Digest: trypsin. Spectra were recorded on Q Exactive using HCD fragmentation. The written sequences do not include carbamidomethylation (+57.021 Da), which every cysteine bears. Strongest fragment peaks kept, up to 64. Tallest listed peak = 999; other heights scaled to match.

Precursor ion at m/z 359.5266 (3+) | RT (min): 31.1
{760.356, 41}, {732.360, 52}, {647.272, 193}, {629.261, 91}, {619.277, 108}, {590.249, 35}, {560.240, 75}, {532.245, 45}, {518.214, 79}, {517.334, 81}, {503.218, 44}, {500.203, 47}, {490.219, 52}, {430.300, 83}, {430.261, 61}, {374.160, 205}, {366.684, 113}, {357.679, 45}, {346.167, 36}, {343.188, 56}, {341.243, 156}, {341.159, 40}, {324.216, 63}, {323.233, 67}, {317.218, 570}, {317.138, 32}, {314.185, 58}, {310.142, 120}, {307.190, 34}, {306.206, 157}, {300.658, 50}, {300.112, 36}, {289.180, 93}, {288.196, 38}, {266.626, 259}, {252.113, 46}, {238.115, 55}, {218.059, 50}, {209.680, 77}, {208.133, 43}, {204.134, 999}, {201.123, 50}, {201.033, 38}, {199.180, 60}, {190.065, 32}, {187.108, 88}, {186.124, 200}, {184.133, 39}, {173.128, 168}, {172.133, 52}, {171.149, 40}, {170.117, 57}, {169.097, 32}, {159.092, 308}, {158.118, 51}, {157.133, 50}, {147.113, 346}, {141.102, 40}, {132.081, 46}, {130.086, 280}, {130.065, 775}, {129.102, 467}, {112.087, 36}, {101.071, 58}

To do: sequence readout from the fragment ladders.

Charge 3+ and m/z 359.5266 put the neutral mass of the precursor at 1075.558 Da.

y ladder from the C-terminus, baseline water + proton = 19.018:
y1 147.113: +128.095 = K
y2 204.134: +57.021 = G
y3 317.218: +113.084 = L/I
y4 430.300: +113.082 = L/I
y5 517.334: +87.034 = S
MH+ minus the last y ion: 559.23 = an unassigned stretch

Take a proton (1.007) as the start and read the b series from the N-terminus:
b2 218.059: +217.052 = perhaps C(+57.02) + G (order unknown)
b3 374.160: +156.101 = R
b4 560.240: +186.080 = W
b5 647.272: +87.032 = S
b6 760.356: +113.084 = L/I
Last b ion to whole peptide (MH+, less water): 298.20 = an unassigned stretch

Combined: {217.052}RWSLLGK. These steps give only the mass of each gap. L = Leu or Ile.

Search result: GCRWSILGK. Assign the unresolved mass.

Gap 217.052 -> GC(+57.02) (217.052)
Whole peptide: calculated 1075.560 Da, measured 1075.558.

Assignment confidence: 99%
Assigned peaks:
imm. R-NH3	112.087
y1-H2O	129.102
y1-NH3	130.086
y1	147.113
imm. W	159.092
int SI-CO	173.128
y2-H2O	186.124
y2-NH3	187.108
a2	190.065
int SI	201.123
y2	204.134
b2	218.059
int CR	317.138
y3	317.218
int RW	343.188
a3	346.167
b3	374.160
y7++	430.261
y4	430.300
int CRW	503.218
y5	517.334
a4	532.245
b4	560.240
int CRWS	590.249
a5	619.277
b5-H2O	629.261
b5	647.272
a6	732.360
b6	760.356